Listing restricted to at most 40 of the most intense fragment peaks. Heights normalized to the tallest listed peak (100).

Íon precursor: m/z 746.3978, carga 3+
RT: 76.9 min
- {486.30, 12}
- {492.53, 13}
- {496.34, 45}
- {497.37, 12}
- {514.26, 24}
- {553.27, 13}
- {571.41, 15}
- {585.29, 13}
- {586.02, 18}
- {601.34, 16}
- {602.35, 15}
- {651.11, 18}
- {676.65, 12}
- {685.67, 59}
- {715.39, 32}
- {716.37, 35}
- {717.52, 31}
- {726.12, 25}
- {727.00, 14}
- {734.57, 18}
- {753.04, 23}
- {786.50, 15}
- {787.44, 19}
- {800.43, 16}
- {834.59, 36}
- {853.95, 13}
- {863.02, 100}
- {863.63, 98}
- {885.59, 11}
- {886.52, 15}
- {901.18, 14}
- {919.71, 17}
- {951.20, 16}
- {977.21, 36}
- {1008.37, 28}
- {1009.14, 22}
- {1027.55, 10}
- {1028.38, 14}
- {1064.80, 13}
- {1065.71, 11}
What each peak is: y13(2+) (753.04) | y14(2+) (834.59) | y15(2+) (863.02) | y16(2+) (919.71) | b6-NH3 (553.27) | b7-H2O (715.39) | b7-NH3 (716.37) | b8-H2O (786.50) | b8-NH3 (787.44)
Possible sequences:
1. ALTNLGYAPEQIAEIVEHIR [probable]
Mods: none | Formula: C100H161N27O31 | Calculated monoisotopic mass: 2236.1852 Da | Precursor mass error: -6.1 ppm | Share of listed intensity explained: 30% | Cleavages seen: 4 of 19 | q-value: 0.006 | Source protein: Vitamin B12-dependent ribonucleotide reductase (H641_01046, U1FF72) | Position in protein: 587-606 | Organism: Cutibacterium granulosum | Order not shown by the fragments: A1-N4, A8-R20

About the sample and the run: Species: Cutibacterium granulosum DSM 20700. Protease for the digest: trypsin. The measurements used Orbitrap Fusion Lumos as the mass spectrometer and CID for fragmentation. Fragment tolerance: 0.5 m/z.